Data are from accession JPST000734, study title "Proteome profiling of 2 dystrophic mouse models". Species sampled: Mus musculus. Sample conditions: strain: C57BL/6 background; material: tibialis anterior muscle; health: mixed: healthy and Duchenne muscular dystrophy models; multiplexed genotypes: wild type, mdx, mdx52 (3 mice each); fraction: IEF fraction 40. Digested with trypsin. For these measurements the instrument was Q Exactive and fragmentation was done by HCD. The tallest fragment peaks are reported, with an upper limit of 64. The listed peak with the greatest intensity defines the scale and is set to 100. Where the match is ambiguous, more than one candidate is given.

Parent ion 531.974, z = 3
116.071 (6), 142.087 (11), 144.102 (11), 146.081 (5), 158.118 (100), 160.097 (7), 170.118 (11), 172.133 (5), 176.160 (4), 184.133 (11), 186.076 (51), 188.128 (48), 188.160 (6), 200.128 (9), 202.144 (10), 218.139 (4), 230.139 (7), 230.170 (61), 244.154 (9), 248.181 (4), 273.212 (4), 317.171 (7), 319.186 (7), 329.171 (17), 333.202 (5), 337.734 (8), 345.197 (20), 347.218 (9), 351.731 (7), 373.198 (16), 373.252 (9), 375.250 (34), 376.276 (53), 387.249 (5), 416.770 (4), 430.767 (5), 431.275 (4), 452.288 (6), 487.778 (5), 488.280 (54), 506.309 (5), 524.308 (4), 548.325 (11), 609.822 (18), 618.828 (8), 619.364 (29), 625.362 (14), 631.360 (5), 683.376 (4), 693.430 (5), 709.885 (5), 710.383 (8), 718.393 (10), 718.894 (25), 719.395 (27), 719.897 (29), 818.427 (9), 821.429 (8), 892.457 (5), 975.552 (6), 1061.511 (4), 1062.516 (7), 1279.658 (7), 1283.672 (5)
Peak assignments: 376.276 (y1 +K[+229.1629]); 548.325 (y3 +GD); 619.364 (y4 +A); 821.429 (y6 +SD); 892.457 (y7 +A); 625.362 (y8^2 +K[+229.1629]); 345.197 (b1 +[+229.1629]-D); 351.731 (b2^2 +K[+229.1629]); 387.249 (b3^2 +A); 430.767 (b4^2 +S); 975.552 (b5 +D); 488.280 (b5^2); 609.822 (b8^2 +AGD); 631.360 (internal K[+229.1629]ASD); 230.170 (tag ion)
First choice: [+229.1629]-DK[+229.1629]ASDAGDK[+229.1629], confident, 99%
Cleavages seen: 7 of 8
Protein: Disks large-associated protein 4 (Dlgap4, B1AZP2)
Position in protein: 943-951
Taxon: Mus musculus
Measured neutral mass: 1592.900 Da
Stretches of unproven order: G7-D8